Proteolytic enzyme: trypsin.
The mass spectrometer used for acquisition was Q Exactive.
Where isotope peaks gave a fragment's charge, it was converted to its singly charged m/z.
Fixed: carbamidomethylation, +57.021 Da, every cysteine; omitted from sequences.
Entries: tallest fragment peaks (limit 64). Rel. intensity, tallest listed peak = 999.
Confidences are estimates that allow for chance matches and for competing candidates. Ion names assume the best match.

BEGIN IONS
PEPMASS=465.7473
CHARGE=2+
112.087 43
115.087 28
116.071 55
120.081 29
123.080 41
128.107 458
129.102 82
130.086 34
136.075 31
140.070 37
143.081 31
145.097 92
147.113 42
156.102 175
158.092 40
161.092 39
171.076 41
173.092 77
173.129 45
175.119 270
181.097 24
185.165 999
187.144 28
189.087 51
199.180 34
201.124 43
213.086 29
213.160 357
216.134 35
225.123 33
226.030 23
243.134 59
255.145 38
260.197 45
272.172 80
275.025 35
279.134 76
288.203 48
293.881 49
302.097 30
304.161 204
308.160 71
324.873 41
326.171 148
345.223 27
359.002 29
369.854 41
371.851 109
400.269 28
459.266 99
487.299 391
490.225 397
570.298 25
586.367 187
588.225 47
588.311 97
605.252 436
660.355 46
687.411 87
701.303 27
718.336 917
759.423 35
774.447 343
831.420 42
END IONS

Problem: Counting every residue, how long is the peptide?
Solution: A total of 8 residues.

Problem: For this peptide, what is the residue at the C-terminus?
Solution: R = arginine.

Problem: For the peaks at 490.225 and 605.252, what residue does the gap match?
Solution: The distance between the peaks is 115.027, which fits the residue mass of asparagine (N) with deamidation, 115.027.

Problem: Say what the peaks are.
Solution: 185.165: a2+, 718.336: y6+, 605.252: y5+, 490.225: y4+, 213.160: b2+, 175.119: y1+, 304.161: y2+, 588.225: y5-NH3+, 112.087: imm. R-NH3, 831.420: y7+, 158.092: y1-NH3+, 302.097: internal-N(deam)GE, 701.303: y6-NH3+

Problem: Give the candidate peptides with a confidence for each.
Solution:
1. VILN(deam)GEER	0.99

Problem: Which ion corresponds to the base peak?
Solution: m/z: 185.165 | Ion: a2+ | Description: the first 2 residues (VI), charge 1+, minus CO

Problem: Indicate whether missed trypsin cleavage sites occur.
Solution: No missed sites.

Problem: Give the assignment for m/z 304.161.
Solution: m/z 304.161 is due to y2+, that is, the last 2 residues (ER), charge 1+.

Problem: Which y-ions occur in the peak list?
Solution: y1, y2, y4, y5, y6 and y7.